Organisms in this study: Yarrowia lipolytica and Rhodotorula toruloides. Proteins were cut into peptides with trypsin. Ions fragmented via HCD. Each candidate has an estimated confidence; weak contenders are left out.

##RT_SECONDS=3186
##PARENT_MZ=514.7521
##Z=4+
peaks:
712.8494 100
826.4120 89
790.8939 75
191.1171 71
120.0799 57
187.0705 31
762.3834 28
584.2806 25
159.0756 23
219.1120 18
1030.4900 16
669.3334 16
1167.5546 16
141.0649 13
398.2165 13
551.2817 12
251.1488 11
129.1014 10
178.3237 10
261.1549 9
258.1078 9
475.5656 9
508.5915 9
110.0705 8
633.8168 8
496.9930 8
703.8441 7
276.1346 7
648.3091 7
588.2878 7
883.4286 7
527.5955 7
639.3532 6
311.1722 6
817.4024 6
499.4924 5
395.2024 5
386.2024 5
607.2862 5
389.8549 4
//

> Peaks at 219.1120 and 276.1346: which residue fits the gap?
Taking the difference yields 57.0226, in agreement with glycine (G), residue mass 57.0215.

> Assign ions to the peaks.
261.1549 [y3 +GGK]; 398.2165 [y4 +H]; 639.3532 [y6 +QL]; 883.4286 [y8 +ED]; 1030.4900 [y9 +F]; 1167.5546 [y10 +H]; 584.2806 [y10^2]; 389.8549 [y10^3]; 633.8168 [y11^2 +V]; 669.3334 [y12^2 +A]; 712.8494 [y13^2 +S]; 475.5656 [y13^3]; 762.3834 [y14^2 +V]; 508.5915 [y14^3]; 790.8939 [y15^2 +G]; 527.5955 [y15^3]; 826.4120 [y16^2 +A]; 551.2817 [y16^3]; 496.9930 [y19^4 +FGE]; 219.1120 [b2 +AF]; 276.1346 [b3 +G]; 129.1014 [y1-H2O]; 703.8441 [y13-H2O^2]; 817.4024 [y16-H2O^2]; 191.1171 [a2]; 141.0649 [int. SA-H2O]; 159.0756 [int. SA]; 187.0705 [int. GE]; 251.1488 [int. LH]; 258.1078 [int. GEA]; 395.2024 [int. SAVH]; 110.0705 [imm. H]; 120.0799 [imm. F]

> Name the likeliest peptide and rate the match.
1. AFGEAGVSAVHFEDQLHGGK (prob. 99%)